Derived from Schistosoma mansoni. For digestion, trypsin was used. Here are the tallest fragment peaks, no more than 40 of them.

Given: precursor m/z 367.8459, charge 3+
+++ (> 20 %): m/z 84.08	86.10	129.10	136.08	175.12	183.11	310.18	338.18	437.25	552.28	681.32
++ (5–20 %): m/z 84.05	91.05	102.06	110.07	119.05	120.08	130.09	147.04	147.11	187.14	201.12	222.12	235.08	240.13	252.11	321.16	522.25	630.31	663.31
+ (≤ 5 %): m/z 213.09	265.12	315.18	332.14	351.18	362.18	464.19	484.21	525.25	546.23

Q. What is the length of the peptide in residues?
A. 8 residues.

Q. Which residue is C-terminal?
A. R (arginine).

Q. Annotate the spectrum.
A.
- 84.05: Imm-E-18
- 84.08: Imm-K-17
- 102.06: Imm-E
- 136.08: Imm-Y
- 175.12: y1
- 265.12: a2
- 321.16: y2-17
- 338.18: y2
- 437.25: y3
- 552.28: y4
- 663.31: y5-18
- 681.32: y5

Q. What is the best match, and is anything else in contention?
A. YEKEDVYR - 0.99

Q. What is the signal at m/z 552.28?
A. That's y4 at m/z 552.28, in other words the last 4 residues (DVYR), charge 1+.

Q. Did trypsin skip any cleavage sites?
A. 1 (after K3).